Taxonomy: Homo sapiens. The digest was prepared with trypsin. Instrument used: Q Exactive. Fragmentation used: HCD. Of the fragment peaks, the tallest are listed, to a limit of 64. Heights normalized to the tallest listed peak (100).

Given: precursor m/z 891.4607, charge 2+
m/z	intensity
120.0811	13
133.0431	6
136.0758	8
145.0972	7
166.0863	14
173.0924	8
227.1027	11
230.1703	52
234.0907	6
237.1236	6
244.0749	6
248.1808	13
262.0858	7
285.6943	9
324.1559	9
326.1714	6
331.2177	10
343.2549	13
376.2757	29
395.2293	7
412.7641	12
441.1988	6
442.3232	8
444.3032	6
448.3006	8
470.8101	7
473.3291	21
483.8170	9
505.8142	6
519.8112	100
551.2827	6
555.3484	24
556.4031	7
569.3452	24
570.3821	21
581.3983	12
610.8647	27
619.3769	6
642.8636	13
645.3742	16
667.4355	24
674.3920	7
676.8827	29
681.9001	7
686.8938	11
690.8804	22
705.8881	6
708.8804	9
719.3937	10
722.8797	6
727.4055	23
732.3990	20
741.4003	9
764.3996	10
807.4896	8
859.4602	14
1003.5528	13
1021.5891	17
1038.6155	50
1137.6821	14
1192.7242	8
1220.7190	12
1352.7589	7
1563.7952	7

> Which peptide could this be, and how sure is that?
#1 [+229.1629]-LVRPEVDVM[+15.9949]C[+57.0215]TAF | firm, 99%

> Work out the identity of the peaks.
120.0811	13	imm F
133.0431	6	imm C(cam)
136.0758	8	none
145.0972	7	none
166.0863	14	y1+
173.0924	8	none
227.1027	11	none
230.1703	52	whole tag
234.0907	6	none
237.1236	6	y2+
244.0749	6	none
248.1808	13	none
262.0858	7	none
285.6943	9	none
324.1559	9	none
326.1714	6	int. PEV
331.2177	10	none
343.2549	13	b1+
376.2757	29	none
395.2293	7	none
412.7641	12	none
441.1988	6	int. PEVD
442.3232	8	b2+
444.3032	6	none
448.3006	8	none
470.8101	7	none
473.3291	21	none
483.8170	9	none
505.8142	6	none
519.8112	100	b7++
551.2827	6	none
555.3484	24	none
556.4031	7	none
569.3452	24	b8++
570.3821	21	none
581.3983	12	b3-NH3+
610.8647	27	none
619.3769	6	none
642.8636	13	b9++
645.3742	16	none
667.4355	24	none
674.3920	7	none
676.8827	29	none
681.9001	7	none
686.8938	11	none
690.8804	22	none
705.8881	6	none
708.8804	9	none
719.3937	10	none
722.8797	6	b10++
727.4055	23	none
732.3990	20	none
741.4003	9	none
764.3996	10	b11-H2O++
807.4896	8	b5-NH3+
859.4602	14	parent-CH4SO++
1003.5528	13	none
1021.5891	17	b7-NH3+
1038.6155	50	b7+
1137.6821	14	b8+
1192.7242	8	none
1220.7190	12	b9-CH4SO+
1352.7589	7	none
1563.7952	7	none

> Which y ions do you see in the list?
y1 and y2.

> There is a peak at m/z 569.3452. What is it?
That's b8++ at m/z 569.3452, in other words the first 8 residues (LVRPEVDV), charge 2+.

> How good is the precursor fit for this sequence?
Calculated m/z 891.4600 implies an error of +0.8 ppm.

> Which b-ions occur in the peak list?
b1, b2, b7, b8, b9 and b10.